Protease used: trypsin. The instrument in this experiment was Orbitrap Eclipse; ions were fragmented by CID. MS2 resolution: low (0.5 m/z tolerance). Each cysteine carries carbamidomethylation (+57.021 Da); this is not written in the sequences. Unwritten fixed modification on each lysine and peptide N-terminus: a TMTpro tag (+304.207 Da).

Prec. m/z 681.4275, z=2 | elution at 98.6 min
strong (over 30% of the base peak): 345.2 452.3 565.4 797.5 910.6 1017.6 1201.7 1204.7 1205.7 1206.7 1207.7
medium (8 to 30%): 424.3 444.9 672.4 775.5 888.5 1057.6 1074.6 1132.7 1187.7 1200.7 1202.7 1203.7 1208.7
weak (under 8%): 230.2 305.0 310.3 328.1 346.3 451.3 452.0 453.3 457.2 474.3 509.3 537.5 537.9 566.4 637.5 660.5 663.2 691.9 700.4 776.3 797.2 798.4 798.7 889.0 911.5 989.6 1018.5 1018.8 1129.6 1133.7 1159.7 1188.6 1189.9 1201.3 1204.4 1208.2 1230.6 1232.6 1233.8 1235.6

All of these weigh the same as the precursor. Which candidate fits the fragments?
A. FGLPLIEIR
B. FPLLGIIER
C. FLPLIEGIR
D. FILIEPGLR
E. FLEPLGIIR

C fits best.

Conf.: confident
Peak labels: 1017.6 (b6), 565.4 (b2), 797.5 (y7), 910.6 (y8), 345.2 (y3), 452.3 (b1), 775.5 (b4), 888.5 (b5), 1187.7 (b8), 1074.6 (b7), 1057.6 (b7-NH3), 672.4 (parent-H2O++), 424.3 (a1), 911.5 (y8 iso1), 328.1 (y3-NH3), 798.4 (y7 iso1), 474.3 (y4), 1018.5 (b6 iso1), 1188.6 (b8 iso1), 453.3 (b1 iso1), 566.4 (b2 iso1), 457.2 (y4-NH3), 537.5 (a2), 989.6 (a6), 700.4 (y6)